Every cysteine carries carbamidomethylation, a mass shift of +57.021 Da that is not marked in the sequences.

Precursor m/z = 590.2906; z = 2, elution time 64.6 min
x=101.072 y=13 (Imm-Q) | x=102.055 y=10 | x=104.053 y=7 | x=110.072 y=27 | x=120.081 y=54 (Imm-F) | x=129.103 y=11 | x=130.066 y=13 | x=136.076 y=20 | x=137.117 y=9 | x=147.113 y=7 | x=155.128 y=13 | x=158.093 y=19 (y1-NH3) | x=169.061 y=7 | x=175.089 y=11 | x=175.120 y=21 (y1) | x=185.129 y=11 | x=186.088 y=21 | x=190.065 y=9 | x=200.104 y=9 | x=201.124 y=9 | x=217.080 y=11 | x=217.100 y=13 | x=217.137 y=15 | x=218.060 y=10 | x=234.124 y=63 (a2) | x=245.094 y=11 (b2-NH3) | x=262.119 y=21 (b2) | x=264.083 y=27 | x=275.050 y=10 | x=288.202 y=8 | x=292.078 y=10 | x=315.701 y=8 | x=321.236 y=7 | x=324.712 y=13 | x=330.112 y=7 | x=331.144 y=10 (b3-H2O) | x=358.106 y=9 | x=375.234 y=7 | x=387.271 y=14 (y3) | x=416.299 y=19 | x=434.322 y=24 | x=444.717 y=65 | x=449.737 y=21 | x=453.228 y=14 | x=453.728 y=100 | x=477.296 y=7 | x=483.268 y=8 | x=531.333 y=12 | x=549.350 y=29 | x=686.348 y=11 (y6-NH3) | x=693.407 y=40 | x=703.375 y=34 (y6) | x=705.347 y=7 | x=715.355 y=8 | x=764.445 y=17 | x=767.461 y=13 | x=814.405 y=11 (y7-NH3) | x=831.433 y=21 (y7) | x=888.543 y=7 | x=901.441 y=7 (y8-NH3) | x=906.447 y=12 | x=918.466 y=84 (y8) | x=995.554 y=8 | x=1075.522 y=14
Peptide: NFSQNSDLVR
Confidence in the match: 99%
Lower-ranked matches: none
Modifications: none
Formula: C49H78N16O18
Calculated mass: 1178.5680 Da
Mass error: -1.1 ppm
Bonds covered: 5 of 9
Protein's organism: Homo sapiens
Measured neutral mass: 1178.567 Da

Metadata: Material from Homo sapiens was analysed. The peptides result from digestion with trypsin. Precursors were fragmented using HCD.